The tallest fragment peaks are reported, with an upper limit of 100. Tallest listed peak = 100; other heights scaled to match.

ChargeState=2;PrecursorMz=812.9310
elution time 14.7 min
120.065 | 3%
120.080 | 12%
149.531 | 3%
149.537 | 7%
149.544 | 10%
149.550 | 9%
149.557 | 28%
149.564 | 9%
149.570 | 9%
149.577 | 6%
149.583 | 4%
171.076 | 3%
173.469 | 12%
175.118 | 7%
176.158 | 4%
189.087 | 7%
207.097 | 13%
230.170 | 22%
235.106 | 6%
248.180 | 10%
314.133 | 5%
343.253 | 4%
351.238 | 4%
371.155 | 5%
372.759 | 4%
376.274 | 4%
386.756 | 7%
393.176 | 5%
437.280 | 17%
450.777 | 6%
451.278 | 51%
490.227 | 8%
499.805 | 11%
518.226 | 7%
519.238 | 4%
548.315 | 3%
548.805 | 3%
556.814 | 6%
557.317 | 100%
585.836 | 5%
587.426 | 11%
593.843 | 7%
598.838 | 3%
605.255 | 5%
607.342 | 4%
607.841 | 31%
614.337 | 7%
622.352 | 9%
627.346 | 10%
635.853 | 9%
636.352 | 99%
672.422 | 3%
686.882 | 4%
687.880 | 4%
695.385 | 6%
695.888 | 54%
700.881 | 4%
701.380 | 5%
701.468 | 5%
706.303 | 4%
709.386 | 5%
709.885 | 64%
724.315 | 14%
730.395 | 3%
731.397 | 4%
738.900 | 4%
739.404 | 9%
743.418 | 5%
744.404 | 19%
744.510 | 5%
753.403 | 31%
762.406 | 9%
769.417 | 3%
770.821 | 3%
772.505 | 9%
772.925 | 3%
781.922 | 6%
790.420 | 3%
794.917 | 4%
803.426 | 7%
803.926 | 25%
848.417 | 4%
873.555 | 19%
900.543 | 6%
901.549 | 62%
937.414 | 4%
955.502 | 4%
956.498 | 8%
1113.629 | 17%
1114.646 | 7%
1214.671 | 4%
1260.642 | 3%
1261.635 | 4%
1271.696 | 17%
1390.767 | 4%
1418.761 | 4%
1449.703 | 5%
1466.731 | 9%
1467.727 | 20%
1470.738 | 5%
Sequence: [TMT6plex]-K[TMT6plex]NAEPDTGFST 99%
Modified residues: a TMT 6/10/11-plex tag on the N-terminus and a TMT 6/10/11-plex tag on K1 | Formula: C65[13C]8H115N15[15N]2O24 | Cleavages seen: 10 of 10 | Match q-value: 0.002 | Protein's organism: Chaetomium thermophilum | Order taken from the database: none
Interpreted peaks:
- y(1), 120.065
- F immonium, 120.080
- y(2)-H2O, 189.087
- y(2), 207.097
- tag ion, 230.170
- internal FS, 235.106
- internal PDT, 314.133
- internal PDTG, 371.155
- y(4)-H2O, 393.176
- b(5)(2+), 499.805
- internal PDTGF, 518.226
- b(6)-H2O(2+), 548.315
- b(6)-NH3(2+), 548.805
- b(6)(2+), 557.317
- b(1), 587.426
- b(7)-H2O(2+), 598.838
- internal PDTGFS, 605.255
- b(7)(2+), 607.841
- b(8)-H2O(2+), 627.346
- b(8)(2+), 636.352
- b(9)-H2O(2+), 700.881
- b(9)-H2O(2+) M+1, 701.380
- b(2), 701.468
- y(7)-H2O, 706.303
- b(9)(2+), 709.885
- y(7), 724.315
- b(10)-H2O(2+), 744.404
- a(3), 744.510
- b(10)(2+), 753.403
- b(3), 772.505
- parent-H2O(2+), 803.926
- a(4), 873.555
- b(4), 901.549
- b(6), 1113.629
- b(7), 1214.671
- b(8), 1271.696
- a(9), 1390.767
- b(9), 1418.761

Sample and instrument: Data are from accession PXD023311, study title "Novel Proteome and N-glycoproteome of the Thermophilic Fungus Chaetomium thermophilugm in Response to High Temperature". Derived from Thermochaetoides thermophila. Experimental condition: strain: CGMCC 3.17990; material: mycelium; medium: CCM medium; time: 3 days growth; temperature: 30, 50 and 55 °C mixed in one TMT set; fraction: 10. The proteins had been digested by trypsin. Instrument: Q Exactive Plus (fragmentation by HCD).